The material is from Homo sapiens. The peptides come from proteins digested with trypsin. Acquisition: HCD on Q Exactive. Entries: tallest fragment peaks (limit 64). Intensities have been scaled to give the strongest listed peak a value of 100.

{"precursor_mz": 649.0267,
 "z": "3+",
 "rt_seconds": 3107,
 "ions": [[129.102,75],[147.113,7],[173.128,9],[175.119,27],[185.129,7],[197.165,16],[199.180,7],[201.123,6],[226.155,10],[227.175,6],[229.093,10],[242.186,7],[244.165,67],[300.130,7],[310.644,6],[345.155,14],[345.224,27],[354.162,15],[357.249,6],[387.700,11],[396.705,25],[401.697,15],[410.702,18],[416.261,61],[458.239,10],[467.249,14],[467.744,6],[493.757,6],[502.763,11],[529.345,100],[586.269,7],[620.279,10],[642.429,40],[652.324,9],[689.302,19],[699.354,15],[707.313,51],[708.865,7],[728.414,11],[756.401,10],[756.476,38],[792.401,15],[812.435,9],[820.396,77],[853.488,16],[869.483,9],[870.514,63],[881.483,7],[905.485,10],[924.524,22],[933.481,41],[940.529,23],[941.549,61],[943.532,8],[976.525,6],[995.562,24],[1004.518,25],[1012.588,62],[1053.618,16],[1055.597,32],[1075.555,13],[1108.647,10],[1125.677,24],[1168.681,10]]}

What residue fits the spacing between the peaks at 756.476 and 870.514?
That is a gap of 114.038, so it matches asparagine (N) (residue mass 114.043).

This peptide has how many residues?
Length: 18 residues.

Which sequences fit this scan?
TRNTM[+15.9949]SLLAANNLLAGLR (confidence 99%)

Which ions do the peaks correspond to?
173.128 = internal SL-CO, 175.119 = y1, 185.129 = internal LA, 199.180 = internal LL-CO, 201.123 = internal SL, 227.175 = internal LL, 229.093 = internal NN, 300.130 = internal ANN, 310.644 = b5^2, 345.155 = b6-H2O^2, 345.224 = y3, 354.162 = b6^2, 401.697 = b7-H2O^2, 410.702 = b7^2, 416.261 = y4, 458.239 = b8-H2O^2, 467.249 = b8^2, 493.757 = b9-H2O^2, 502.763 = b9^2, 529.345 = y5, 620.279 = b5, 642.429 = y6, 652.324 = b12^2, 689.302 = b6-H2O, 707.313 = b6, 708.865 = b13^2, 756.401 = b14-H2O^2, 756.476 = y7, 792.401 = a7, 820.396 = b7, 853.488 = y8-NH3, 869.483 = b8-CH4SO, 870.514 = y8, 905.485 = a8, 924.524 = y9-NH3, 933.481 = b8, 941.549 = y9, 976.525 = a9, 995.562 = y10-NH3, 1004.518 = b9, 1012.588 = y10, 1075.555 = b10, 1108.647 = y11-NH3, 1125.677 = y11

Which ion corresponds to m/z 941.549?
The ion y9 gives the peak at m/z 941.549; it corresponds to the last 9 residues (ANNLLAGLR), charge 1+.

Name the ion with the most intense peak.
At m/z 529.345 the ion is y5, which denotes the last 5 residues (LAGLR), charge 1+.

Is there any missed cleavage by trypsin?
n = 1; after R2.

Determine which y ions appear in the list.
y1, y3, y4, y5, y6, y7, y8, y9, y10 and y11.